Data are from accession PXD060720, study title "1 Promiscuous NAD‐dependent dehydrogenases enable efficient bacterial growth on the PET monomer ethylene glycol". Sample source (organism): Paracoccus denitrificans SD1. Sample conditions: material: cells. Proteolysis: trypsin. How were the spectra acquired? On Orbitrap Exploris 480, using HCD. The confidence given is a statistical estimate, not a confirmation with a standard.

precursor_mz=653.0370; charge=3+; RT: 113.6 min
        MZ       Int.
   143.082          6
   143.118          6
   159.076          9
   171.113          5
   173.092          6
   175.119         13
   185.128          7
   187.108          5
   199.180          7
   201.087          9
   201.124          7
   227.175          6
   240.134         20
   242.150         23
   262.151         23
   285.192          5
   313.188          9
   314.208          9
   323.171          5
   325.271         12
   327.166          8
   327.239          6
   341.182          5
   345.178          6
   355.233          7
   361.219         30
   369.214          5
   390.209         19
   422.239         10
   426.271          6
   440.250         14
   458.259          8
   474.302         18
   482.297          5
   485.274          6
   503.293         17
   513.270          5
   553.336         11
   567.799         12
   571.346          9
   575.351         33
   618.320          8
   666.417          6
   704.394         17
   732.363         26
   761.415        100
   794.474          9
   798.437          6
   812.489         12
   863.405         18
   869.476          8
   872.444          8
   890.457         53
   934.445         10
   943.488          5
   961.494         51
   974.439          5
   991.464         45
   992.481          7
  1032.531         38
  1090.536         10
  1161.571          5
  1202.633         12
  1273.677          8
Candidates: {"ASVSLILAGLAAEGETIVSR": 0.99}
Mods: none | Chemical formula: C85H149N23O29 | Matched intensity: 70% | Bonds covered: 17 of 19 | Neutral mass: 1956.089 Da
Labelled peaks: y1 +R 175.119, y2 +S 262.151, y3 +V 361.219, y4 +I 474.302, y5 +T 575.351, y6 +E 704.394, y7 +G 761.415, y8 +E 890.457, y9 +A 961.494, y10 +A 1032.531, y12 +GL 1202.633, y13 +A 1273.677, b2 +AS 159.076, b4 +VS 345.178, b5 +L 458.259, b6 +I 571.346, b9 +LAG 812.489, y8-H2O 872.444, y9-H2O 943.488, b3-H2O 240.134, b4-H2O 327.166, b5-H2O 440.250, b6-H2O 553.336, b7-H2O 666.417, b9-H2O 794.474, int AA 143.082, int GL-CO 143.118, int GL 171.113, int AE-CO 173.092, int LA 185.128, int SV 187.108, int LI-CO 199.180, int AE 201.087, int SL 201.124, int LI 227.175, int LAG 242.150, int AGLA 313.188, int SLI 314.208, int ILAG 355.233